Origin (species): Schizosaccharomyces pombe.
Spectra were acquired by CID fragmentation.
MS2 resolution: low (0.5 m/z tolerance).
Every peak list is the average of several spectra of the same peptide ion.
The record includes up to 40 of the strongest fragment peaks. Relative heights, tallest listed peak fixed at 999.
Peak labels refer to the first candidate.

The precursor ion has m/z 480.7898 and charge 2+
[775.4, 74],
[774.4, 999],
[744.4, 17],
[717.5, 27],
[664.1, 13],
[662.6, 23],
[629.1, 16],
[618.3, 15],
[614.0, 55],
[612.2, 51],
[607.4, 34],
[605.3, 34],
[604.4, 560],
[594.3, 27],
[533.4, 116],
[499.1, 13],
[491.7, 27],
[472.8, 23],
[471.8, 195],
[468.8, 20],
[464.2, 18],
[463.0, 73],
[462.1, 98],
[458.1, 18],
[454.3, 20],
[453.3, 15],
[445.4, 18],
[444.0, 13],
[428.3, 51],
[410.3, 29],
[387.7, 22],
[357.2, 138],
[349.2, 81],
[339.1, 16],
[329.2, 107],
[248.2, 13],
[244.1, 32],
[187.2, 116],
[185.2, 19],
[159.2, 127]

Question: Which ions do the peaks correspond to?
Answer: y3 = 349.2, y4 = 462.1, y5 = 533.4, y6 = 604.4, y7 = 717.5, y8 = 774.4, y8(2+) = 387.7, b2 = 187.2, b3 = 244.1, b4 = 357.2, b5 = 428.3, b7 = 612.2, b5-H2O = 410.3, b7-H2O = 594.3, a2 = 159.2, a4 = 329.2, prec-H2O(2+) = 471.8, y6+i = 605.3, y8+i = 775.4

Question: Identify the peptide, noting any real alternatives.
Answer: SVGIAAITTK, 99%

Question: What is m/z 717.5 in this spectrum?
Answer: It is y7 at m/z 717.5: the last 7 residues (IAAITTK), charge 1+.